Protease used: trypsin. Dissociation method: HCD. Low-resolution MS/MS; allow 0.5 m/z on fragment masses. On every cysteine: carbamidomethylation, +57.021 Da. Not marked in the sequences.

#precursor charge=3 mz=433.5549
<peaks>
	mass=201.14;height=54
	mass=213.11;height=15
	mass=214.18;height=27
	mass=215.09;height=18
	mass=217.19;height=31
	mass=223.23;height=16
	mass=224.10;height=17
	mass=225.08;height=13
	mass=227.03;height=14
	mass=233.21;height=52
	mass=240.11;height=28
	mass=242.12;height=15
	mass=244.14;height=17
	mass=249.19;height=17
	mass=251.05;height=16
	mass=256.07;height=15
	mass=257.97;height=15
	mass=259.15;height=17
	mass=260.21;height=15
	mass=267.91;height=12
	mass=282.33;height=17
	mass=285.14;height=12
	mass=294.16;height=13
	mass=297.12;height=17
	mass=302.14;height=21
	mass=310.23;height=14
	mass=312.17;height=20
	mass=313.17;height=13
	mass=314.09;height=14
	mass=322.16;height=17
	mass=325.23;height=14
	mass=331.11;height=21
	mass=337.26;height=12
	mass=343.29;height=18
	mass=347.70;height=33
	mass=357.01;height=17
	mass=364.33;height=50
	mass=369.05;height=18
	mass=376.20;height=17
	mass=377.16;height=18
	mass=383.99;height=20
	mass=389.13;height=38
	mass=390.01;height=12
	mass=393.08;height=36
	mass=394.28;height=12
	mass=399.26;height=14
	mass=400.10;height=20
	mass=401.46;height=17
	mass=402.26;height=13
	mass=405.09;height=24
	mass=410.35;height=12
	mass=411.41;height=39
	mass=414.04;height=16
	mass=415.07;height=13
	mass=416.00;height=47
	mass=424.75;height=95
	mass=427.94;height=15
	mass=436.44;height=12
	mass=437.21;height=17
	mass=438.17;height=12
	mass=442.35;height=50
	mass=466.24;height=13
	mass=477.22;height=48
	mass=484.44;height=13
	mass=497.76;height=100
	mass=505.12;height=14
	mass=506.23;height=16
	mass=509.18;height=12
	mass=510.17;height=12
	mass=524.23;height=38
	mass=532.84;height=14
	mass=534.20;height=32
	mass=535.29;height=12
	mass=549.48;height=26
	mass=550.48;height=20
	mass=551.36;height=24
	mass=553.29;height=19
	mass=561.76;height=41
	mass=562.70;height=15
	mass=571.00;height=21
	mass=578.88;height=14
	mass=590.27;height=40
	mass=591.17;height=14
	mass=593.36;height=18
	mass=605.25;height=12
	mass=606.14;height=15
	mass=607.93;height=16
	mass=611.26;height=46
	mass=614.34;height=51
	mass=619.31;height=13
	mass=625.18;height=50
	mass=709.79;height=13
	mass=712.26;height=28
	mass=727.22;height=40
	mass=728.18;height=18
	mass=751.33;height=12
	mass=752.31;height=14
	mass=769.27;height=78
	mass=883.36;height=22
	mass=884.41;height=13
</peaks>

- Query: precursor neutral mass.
  1297.643 Da, where the mass equals 3 times (m/z − 1.00728).

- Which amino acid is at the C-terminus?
  K, that is, lysine.

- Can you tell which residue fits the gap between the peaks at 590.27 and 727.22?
  For a gap of 136.95, the match is histidine (H), with residue mass 137.06.

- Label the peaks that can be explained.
  477.22 (y4), 590.27 (y5), 727.22 (y6), 364.33 (y6^2), 883.36 (y8), 442.35 (y8^2), 506.23 (y9^2), 614.34 (y11^2), 416.00 (b4), 591.17 (y5 M+1), 728.18 (y6 M+1), 884.41 (y8 M+1)

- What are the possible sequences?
  ASEQGVHLGCLK
Match probability: 99%

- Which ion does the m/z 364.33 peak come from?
  The ion y6^2 gives the peak at m/z 364.33; it corresponds to the last 6 residues (HLGCLK), charge 2+.

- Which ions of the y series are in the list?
  y4, y5, y6, y8, y9 and y11.

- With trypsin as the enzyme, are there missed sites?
  No.

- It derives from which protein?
  Probable molybdopterin-guanine dinucleotide biosynthesis adapter protein (mobB, O31704), residues 31 to 42.